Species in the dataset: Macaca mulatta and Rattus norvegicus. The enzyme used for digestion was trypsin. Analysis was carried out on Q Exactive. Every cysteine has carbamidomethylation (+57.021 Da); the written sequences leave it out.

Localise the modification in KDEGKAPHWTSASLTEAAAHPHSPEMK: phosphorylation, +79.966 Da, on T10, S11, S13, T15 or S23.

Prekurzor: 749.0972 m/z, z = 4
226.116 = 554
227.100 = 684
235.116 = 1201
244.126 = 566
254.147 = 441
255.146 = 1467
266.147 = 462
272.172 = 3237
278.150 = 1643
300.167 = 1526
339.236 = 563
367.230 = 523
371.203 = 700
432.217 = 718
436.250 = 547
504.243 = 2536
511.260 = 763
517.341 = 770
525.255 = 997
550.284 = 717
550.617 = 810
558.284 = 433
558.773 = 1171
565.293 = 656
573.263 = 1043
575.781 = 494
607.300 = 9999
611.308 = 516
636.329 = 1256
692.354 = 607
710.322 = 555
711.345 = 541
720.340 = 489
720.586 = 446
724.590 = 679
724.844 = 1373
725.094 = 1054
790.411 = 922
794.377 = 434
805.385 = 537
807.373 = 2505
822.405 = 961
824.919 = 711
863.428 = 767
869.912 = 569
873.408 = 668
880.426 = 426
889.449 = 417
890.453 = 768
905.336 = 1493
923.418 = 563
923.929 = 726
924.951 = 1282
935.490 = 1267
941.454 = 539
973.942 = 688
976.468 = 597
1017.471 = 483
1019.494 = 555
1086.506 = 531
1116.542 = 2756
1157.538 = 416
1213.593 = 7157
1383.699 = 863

The modification resides on S23; written in full, KDEGKAPHWTSASLTEAAAHPHS[Phospho]PEMK. Take b15++ at 805.385, b16++ at 869.912 and b19++ at 976.468: this evidence fits S23 and not T15. S23 fits b15++ at 805.385, b16++ at 869.912 and b19++ at 976.468; the alternative, S13, fails to. The modification must be on S23, not on S11, to fit b15++ at 805.385, b16++ at 869.912 and b19++ at 976.468.

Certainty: 0.99
Fragment matches:
- 278.150: y2
- 504.243: y4
- 244.126: b2
- 558.284: b5
- 863.428: b8
- 432.217: b8++
- 525.255: b9++
- 575.781: b10++
- 805.385: b15++
- 869.912: b16++
- 976.468: b19++
- 573.263: y5-H3PO4
- 710.322: y6-H3PO4
- 807.373: y7-H3PO4
- 1086.506: y10-H3PO4
- 1157.538: y11-H3PO4
- 794.377: y15-H3PO4++
- 873.408: y17-H3PO4++
- 923.929: y18-H3PO4++
- 226.116: b2-H2O
- 227.100: b2-NH3
- 611.308: b6-H2O
- 724.590: prec-H3PO4++++
- 724.844: prec-H3PO4++++ M+1
- 725.094: prec-H3PO4++++ M+2